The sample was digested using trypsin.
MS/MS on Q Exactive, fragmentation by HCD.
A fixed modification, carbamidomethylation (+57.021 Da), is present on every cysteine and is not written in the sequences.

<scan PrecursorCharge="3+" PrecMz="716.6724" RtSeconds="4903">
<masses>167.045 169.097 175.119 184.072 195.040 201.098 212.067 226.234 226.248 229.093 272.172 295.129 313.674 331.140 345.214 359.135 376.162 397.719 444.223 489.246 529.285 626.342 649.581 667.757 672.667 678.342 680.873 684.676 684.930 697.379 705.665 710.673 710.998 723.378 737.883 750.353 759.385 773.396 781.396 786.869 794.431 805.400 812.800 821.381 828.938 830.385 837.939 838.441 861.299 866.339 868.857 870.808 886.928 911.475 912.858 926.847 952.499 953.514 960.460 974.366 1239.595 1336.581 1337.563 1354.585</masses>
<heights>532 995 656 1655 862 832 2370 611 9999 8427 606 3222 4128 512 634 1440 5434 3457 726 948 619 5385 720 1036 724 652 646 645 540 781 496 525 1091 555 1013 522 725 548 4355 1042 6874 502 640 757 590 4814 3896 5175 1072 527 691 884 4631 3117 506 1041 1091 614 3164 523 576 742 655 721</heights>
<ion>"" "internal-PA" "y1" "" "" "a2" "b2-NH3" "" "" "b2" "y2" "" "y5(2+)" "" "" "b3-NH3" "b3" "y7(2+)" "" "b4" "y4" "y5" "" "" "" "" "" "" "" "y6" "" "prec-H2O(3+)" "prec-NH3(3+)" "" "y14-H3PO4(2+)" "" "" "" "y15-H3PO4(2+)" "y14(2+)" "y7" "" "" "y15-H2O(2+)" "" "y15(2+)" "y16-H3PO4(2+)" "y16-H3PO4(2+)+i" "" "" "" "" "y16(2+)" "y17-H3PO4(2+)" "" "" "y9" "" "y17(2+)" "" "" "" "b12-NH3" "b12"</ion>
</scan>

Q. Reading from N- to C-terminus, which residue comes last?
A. Arginine (R).

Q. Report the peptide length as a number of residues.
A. Residue count: 19.

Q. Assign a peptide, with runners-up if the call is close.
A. NNFISDRPAT[+79.9663]GTPAPWAPR (95%)

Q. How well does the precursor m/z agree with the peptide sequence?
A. That is an error of +0.2 ppm, since the calculated m/z is 716.6723.

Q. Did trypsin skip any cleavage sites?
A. No.

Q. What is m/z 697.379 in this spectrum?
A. m/z 697.379: y6, the last 6 residues (APWAPR), charge 1+.

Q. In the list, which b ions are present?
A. b2, b3, b4 and b12.